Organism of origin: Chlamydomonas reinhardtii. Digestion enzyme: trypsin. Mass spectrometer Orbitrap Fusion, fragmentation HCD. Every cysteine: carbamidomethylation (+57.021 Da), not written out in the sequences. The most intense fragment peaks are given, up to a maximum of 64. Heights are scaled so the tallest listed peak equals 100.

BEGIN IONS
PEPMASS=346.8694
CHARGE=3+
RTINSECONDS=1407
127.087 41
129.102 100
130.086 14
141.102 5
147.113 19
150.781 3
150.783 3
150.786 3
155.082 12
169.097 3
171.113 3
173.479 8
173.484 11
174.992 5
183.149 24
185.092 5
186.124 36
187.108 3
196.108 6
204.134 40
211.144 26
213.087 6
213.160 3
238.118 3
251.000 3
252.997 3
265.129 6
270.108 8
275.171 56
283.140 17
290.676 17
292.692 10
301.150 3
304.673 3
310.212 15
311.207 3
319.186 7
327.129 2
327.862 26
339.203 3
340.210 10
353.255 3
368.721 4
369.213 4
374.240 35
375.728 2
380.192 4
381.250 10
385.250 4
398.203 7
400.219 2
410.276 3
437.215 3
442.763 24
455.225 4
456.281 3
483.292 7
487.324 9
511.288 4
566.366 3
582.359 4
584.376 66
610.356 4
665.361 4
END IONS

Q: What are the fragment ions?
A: 147.113 = y1 +K, 204.134 = y2 +G, 275.171 = y3 +A, 374.240 = y4 +V, 487.324 = y5 +L, 584.376 = y6 +P, 292.692 = y6^2, 385.250 = y8^2 +GK, 442.763 = y9^2 +D, 327.862 = y10^3 +P, 155.082 = b2 +GP, 270.108 = b3 +D, 327.129 = b4 +G, 455.225 = b5 +K, 665.361 = b7 +PL, 129.102 = y1-18, 130.086 = y1-17, 186.124 = y2-18, 187.108 = y2-17, 437.215 = b5-18, 127.087 = a2, 171.113 = VA internal, 183.149 = PL-28 internal, 185.092 = PD-28 internal, 211.144 = PL internal, 213.087 = PD internal, 213.160 = LV internal, 301.150 = DGK internal, 310.212 = PLV internal, 381.250 = PLVA internal, 398.203 = PDGK internal

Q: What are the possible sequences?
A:
#1 GPDGKPLVAGK	almost certain